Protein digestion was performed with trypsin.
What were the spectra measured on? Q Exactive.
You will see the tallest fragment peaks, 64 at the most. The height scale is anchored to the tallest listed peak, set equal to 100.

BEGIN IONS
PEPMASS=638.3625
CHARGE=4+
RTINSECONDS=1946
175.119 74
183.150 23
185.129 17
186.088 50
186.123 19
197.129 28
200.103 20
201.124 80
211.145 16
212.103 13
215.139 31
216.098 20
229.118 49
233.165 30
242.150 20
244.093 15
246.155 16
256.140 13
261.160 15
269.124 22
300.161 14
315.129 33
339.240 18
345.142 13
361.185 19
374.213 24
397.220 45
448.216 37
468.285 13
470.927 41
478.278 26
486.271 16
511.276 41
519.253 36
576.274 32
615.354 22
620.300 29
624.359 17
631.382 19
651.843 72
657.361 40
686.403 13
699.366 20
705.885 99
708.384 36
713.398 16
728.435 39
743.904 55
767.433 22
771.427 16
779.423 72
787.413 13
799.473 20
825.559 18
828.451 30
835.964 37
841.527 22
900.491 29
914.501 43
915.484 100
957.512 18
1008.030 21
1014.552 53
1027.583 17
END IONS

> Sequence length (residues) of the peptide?
Residue count: 24.

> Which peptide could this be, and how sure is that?
DLAPLKEFILPGGGKVSGFLHQAR (prob. 99%)

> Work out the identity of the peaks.
175.12,y1
246.16,y2
374.21,y3
511.28,y4
256.14,y4²⁺
624.36,y5
771.43,y6
828.45,y7
915.48,y8
1014.55,y9
657.36,y13²⁺
705.89,y14²⁺
470.93,y14³⁺
229.12,b2
767.43,b7
914.50,b8
1027.58,b9
201.12,a2
212.10,int PGG
269.12,int PGGG
339.24,int PLK
397.22,int PGGGK
468.29,int PLKE
615.35,int PLKEF
728.44,int PLKEFI

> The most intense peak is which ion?
m/z 915.484 is due to y8, that is, the last 8 residues (SGFLHQAR), charge 1+.